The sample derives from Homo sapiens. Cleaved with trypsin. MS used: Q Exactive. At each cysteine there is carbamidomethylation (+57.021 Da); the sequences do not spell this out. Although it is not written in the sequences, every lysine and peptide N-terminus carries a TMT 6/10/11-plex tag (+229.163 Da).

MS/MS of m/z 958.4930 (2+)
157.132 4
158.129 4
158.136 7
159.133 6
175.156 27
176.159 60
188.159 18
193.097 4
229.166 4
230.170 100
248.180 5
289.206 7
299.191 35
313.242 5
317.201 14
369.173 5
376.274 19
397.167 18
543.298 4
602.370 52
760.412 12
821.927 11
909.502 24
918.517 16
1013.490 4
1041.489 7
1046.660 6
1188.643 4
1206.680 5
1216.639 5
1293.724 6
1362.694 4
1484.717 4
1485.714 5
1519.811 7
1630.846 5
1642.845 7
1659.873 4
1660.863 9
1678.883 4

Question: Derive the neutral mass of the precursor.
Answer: Subtract 1.00728 from the m/z and multiply the result by 2: 1914.971 Da.

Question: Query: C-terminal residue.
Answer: K (lysine).

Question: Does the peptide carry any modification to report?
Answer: Yes. Mods: phosphorylation on S1.

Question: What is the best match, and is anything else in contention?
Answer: S[Phospho]PESCSKPEK, 99%

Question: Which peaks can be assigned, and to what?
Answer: intact tag 230.170, a1 369.173, y1 376.274, b1 397.167, y3 602.370, y9^2+ 760.412, precursor-98^2+ 909.502, y5 1046.660, y6 1206.680, b7-98 1216.639, y7 1293.724, y9 1519.811

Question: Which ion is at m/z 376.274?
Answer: The ion y1 gives the peak at m/z 376.274; it corresponds to the last residue (K), charge 1+.

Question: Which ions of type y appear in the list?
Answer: y1, y3, y5, y6, y7 and y9.

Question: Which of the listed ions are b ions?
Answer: b1.

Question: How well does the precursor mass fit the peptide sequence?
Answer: We calculate m/z 958.4938, so the error is -0.8 ppm.